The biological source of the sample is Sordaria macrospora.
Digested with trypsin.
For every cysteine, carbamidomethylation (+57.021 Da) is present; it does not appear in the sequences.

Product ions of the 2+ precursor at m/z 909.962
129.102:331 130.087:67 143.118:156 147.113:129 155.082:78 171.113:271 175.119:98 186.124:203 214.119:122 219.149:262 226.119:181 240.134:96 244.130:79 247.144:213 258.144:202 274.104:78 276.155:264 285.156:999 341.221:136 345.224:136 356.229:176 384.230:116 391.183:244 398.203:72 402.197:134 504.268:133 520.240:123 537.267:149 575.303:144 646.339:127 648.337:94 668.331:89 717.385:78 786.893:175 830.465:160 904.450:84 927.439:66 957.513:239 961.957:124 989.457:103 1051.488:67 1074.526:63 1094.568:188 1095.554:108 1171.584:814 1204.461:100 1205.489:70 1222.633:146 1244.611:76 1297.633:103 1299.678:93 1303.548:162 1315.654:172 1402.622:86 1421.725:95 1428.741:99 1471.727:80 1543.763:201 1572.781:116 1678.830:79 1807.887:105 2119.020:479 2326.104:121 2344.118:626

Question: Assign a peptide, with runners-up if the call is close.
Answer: FVTGDKPEDLAAAIDEK
How sure: 99%
Other possibilities: n/a

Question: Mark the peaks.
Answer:
| m/z | ion |
|---|---|
| 129.10 | y1-18 |
| 130.09 | y1-17 |
| 147.11 | y1 |
| 214.12 | internal-AAA |
| 219.15 | a2 |
| 247.14 | b2 |
| 258.14 | y2-18 |
| 274.10 | internal-TGD |
| 276.16 | y2 |
| 391.18 | y3 |
| 398.20 | internal-GDKP |
| 402.20 | internal-TGDK |
| 504.27 | y4 |
| 520.24 | b5 |
| 575.30 | y5 |
| 646.34 | y6 |
| 648.34 | b6 |
| 717.39 | y7 |
| 786.89 | y15^2+ |
| 830.47 | y8 |
| 989.46 | b9 |
| 1074.53 | y10 |
| 1171.58 | y11 |
| 1244.61 | b12 |
| 1297.63 | b13-18 |
| 1299.68 | y12 |
| 1315.65 | b13 |
| 1428.74 | b14 |
| 1471.73 | y14 |
| 1543.76 | b15 |
| 1572.78 | y15 |

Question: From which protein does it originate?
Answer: O-acetylhomoserine aminocarboxypropyltransferase (SMACR_02379, A0A8S8ZSU4), residues 129 to 145.

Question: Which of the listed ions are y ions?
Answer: y1, y2, y3, y4, y5, y6, y7, y8, y10, y11, y12, y14 and y15.

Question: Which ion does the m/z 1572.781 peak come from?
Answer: Peak at m/z 1572.781, assigned y15: the last 15 residues (TGDKPEDLAAAIDEK), charge 1+.